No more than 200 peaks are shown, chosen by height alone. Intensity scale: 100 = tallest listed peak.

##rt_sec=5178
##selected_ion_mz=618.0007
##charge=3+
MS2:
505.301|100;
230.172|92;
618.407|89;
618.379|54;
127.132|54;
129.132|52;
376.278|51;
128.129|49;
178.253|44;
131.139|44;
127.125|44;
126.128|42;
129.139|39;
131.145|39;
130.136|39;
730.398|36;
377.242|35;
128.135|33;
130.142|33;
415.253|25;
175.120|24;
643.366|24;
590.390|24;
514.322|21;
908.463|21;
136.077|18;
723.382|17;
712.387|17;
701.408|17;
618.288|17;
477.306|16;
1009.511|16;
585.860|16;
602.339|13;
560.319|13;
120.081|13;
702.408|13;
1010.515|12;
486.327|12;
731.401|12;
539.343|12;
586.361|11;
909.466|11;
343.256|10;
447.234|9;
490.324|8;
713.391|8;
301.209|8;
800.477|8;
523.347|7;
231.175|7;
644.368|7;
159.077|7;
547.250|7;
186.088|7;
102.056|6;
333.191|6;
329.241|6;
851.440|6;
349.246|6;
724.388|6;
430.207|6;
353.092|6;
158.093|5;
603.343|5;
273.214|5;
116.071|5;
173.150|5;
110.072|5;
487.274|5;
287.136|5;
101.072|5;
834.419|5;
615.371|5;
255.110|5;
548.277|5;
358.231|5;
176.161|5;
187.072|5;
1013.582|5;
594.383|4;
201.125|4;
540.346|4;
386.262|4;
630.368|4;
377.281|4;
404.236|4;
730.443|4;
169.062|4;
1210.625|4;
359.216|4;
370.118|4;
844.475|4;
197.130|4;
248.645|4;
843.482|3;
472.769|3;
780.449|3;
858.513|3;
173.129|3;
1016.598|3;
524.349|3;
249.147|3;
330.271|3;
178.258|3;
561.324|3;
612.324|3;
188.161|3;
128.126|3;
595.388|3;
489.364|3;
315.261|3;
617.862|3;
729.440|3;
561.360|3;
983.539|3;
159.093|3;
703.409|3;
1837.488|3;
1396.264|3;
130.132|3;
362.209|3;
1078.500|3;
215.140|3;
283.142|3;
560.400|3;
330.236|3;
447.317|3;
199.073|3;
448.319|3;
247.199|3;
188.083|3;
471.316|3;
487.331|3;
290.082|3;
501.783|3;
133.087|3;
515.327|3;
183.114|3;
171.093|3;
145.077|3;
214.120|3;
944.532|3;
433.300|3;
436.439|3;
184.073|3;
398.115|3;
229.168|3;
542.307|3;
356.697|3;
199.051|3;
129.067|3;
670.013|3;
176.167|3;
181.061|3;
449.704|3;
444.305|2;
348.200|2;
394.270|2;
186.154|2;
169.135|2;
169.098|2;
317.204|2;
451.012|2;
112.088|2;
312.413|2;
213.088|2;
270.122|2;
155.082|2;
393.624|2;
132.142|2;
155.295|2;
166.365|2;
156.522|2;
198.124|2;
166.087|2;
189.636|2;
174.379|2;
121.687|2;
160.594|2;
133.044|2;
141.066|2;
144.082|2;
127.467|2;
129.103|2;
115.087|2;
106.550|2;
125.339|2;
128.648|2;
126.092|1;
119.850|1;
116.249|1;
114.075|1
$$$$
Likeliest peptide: [+229.1629]-ANVESITGQYLNGTR [99%]
Precursor mass error: +6.1 ppm; Share of listed intensity explained: 52%; Source protein: UvrABC system protein A (uvrA, B8FYX7); Position in protein: 582-596; Protein's organism: Desulfitobacterium hafniense
Matched peaks:
- 101.07: imm. Q
- 102.06: imm. E
- 112.09: imm. R-NH3
- 126.13: reporter
- 127.13: reporter
- 127.13: reporter
- 128.13: reporter
- 128.13: reporter
- 128.14: reporter
- 129.13: reporter
- 129.14: reporter
- 130.13: reporter
- 130.14: reporter
- 130.14: reporter
- 131.14: reporter
- 131.15: reporter
- 132.14: reporter+i
- 136.08: imm. Y
- 158.09: y1-NH3
- 175.12: y1
- 230.17: intact tag
- 231.18: intact tag+i
- 273.21: a1
- 287.14: int TGQ
- 301.21: b1
- 333.19: y3
- 415.25: b2
- 430.21: y4-NH3
- 447.23: y4
- 486.33: a3
- 487.33: a3+i
- 514.32: b3
- 515.33: b3+i
- 542.31: y5-H2O
- 560.32: y5
- 561.32: y5+i
- 612.32: p-NH3^3
- 615.37: a4
- 643.37: b4
- 644.37: b4+i
- 702.41: a5
- 703.41: a5+i
- 712.39: b5-H2O
- 713.39: b5-H2O+i
- 723.38: y6
- 724.39: y6+i
- 730.40: b5
- 731.40: b5+i
- 834.42: y7-NH3
- 843.48: b6
- 851.44: y7
- 908.46: y8
- 909.47: y8+i
- 944.53: b7
- 983.54: b8-H2O
- 1009.51: y9
- 1010.52: y9+i

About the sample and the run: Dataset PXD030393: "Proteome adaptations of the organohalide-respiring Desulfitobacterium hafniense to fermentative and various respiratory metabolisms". The sample analysed here came from Desulfitobacterium hafniense DCB-2. Conditions of this sample: strain: DCB-2; material: cells; extract: OFF-Gel peptide fraction; fraction: 07. Digestion of the proteins employed trypsin. Run on Orbitrap Fusion Lumos, fragmented with HCD.